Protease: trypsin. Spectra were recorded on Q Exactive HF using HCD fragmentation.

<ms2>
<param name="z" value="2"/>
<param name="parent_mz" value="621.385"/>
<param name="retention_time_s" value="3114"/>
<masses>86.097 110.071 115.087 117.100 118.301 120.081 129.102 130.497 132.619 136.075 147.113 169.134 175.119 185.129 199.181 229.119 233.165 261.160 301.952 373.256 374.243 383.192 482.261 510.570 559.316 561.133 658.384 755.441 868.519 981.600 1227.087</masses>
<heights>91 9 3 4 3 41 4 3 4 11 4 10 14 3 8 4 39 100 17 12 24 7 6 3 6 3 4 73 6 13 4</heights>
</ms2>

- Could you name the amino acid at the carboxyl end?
  Arginine, symbol R.

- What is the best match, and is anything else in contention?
  IFLIPVADVVR
Estimated probability: 0.99

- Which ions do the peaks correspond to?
  86.097 immonium L/I | 120.081 immonium F | 175.119 y1 | 233.165 a2 | 261.160 b2 | 373.256 y3 | 374.243 b3 | 383.192 internal-PVAD | 482.261 internal-PVADV | 559.316 y5 | 658.384 y6 | 755.441 y7 | 868.519 y8 | 981.600 y9

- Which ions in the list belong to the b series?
  b2 and b3.